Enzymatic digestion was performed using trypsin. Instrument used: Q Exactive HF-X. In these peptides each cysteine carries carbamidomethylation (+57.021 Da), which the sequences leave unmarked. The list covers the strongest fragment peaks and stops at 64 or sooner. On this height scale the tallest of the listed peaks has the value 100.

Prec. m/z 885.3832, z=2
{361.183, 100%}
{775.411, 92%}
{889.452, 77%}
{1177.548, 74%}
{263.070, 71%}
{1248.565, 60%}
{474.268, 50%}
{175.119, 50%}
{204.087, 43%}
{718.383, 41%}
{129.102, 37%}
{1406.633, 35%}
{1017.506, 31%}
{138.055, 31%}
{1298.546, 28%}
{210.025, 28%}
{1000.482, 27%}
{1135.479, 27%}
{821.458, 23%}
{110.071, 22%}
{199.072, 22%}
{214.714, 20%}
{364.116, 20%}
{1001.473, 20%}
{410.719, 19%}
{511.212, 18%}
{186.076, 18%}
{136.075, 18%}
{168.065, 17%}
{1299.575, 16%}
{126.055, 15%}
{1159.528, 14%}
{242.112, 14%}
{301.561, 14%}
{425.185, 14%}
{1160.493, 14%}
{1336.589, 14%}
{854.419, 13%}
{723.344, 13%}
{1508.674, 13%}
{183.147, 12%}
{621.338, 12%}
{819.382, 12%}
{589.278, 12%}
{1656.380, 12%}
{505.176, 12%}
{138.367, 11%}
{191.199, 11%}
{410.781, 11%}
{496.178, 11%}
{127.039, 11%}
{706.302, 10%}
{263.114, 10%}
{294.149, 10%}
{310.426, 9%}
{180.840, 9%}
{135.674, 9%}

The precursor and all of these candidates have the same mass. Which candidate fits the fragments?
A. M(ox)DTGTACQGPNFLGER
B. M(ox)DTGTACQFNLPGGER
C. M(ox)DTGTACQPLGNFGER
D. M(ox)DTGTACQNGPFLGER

Candidate D, M(ox)DTGTACQNGPFLGER. Count of matched b and y ions: 12 for A, 10 for B, 10 for C and 14 for D.

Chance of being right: 99%
Fragment annotation: 175.119 is y1; 199.072 is b2-CH4SO; 263.070 is b2; 361.183 is y3; 364.116 is b3; 474.268 is y4; 589.278 is y10++; 621.338 is y5; 718.383 is y6; 775.411 is y7; 889.452 is y8; 1000.482 is y9-NH3; 1017.506 is y9; 1159.528 is y10-H2O; 1160.493 is y10-NH3; 1177.548 is y10; 1248.565 is y11; 1406.633 is y13